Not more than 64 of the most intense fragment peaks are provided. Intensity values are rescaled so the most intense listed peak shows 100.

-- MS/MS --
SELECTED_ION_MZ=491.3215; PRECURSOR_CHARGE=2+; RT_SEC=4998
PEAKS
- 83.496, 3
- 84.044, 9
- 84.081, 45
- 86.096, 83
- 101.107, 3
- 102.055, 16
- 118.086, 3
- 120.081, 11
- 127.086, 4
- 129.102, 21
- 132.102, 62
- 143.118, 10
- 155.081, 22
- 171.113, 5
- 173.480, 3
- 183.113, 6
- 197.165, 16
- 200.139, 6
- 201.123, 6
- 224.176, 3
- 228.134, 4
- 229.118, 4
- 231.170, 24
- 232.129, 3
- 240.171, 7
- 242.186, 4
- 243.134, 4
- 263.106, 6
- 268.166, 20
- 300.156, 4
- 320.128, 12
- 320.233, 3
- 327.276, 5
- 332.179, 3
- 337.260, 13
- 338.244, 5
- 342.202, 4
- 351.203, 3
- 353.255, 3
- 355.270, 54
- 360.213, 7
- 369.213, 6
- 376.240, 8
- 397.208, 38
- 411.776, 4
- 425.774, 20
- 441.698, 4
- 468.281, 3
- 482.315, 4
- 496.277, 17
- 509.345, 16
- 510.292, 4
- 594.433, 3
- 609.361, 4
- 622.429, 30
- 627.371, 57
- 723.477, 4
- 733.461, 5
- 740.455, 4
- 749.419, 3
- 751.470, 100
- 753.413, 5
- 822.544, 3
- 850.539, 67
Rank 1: KLLPGIEVL
How sure: almost certain
PTMs: none; Calculated mass: 980.6270 Da; Error: +1.5 ppm; Share of listed intensity explained: 85%; Bond coverage: 6 of 8; Source protein: Protein O-GlcNAcase (OGA, O60502); Residues: 240-248; Organism: Homo sapiens; Residues whose order the peaks leave open: K1-L2, P4-G5
Peaks accounted for:
  132.102 y(1)
  231.170 y(2)
  360.213 y(3)
  627.371 y(6)
  740.455 y(7)
  242.186 b(2)
  355.270 b(3)
  509.345 b(5)
  622.429 b(6)
  751.470 b(7)
  376.240 b(7) 2+
  850.539 b(8)
  425.774 b(8) 2+
  342.202 y(3)-H2O
  609.361 y(6)-H2O
  224.176 b(2)-H2O
  337.260 b(3)-H2O
  338.244 b(3)-NH3
  733.461 b(7)-H2O
  101.107 a(1)
  327.276 a(3)
  594.433 a(6)
  723.477 a(7)
  822.544 a(8)
  482.315 parent-H2O 2+
  127.086 int PG-CO
  143.118 int GI-CO
  155.081 int PG
  171.113 int GI
  201.123 int EV-CO
  229.118 int EV
  243.134 int IE
  268.166 int LPG
  300.156 int GIE
  397.208 int PGIE
  496.277 int PGIEV
  84.044 imm E-H2O
  84.081 imm K-NH3
  86.096 imm L/I
  102.055 imm E

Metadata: Organism of origin: Homo sapiens. Sample details: run type: fraction series; strain: SK-N-MC expressing HLA-A*02:01; material: cells; health: Ewing sarcoma; treatment: interferon gamma; dose: 100 IU/mL; time: 24 h; extract: HLA class I peptides (bb7.2 immunoprecipitation); fraction: 1. The peptides went into the measurement without being digested by a protease. Note that the data were acquired on Orbitrap Fusion with HCD fragmentation.